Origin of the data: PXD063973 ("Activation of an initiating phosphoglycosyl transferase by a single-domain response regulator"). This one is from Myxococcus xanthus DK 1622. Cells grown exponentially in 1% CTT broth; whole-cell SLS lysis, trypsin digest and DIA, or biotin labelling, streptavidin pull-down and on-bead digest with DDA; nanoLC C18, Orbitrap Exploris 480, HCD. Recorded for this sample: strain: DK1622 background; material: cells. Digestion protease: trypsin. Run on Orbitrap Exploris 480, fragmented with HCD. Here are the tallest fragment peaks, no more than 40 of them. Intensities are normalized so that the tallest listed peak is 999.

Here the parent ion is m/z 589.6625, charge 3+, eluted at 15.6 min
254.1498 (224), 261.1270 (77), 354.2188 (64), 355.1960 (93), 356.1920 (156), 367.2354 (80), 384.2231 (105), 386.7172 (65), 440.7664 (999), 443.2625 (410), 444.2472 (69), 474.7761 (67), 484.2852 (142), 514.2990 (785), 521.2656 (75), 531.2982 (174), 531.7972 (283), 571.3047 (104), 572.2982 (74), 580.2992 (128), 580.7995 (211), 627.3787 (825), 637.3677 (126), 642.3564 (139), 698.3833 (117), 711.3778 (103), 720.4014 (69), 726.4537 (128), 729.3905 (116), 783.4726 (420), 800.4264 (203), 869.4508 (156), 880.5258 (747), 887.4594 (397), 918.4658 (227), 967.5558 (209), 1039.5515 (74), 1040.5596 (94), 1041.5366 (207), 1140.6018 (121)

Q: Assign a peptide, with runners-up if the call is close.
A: {"SKAGVAQSASPGVLAAQPK": "99%"}

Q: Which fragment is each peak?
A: int(PGV) 254.1498, y3-NH3 355.1960, b8-H2O++ 356.1920, int(PGVL) 367.2354, int(LAAQ) 384.2231, y9++ 440.7664, b5 443.2625, y10++ 484.2852, b6 514.2990, b12++ 521.2656, y6 627.3787, b7 642.3564, b16++ 698.3833, b8-H2O 711.3778, y7 726.4537, b8 729.3905, y8 783.4726, b9 800.4264, b10-H2O 869.4508, y9 880.5258, b10 887.4594, y10 967.5558, b12 1041.5366, b13 1140.6018

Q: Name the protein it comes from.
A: Serine/threonine protein kinase (MXAN_0871, Q1DDZ1), residues 518 to 536.

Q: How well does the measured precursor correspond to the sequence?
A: The mass error is -1.7 ppm, as the calculated m/z is 589.6635.

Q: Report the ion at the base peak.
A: Peak m/z 440.7664 -> y9++: the last 9 residues (PGVLAAQPK), charge 2+.

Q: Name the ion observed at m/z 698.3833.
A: The ion observed at m/z 698.3833 is b16++. It represents the first 16 residues (SKAGVAQSASPGVLAA), charge 2+.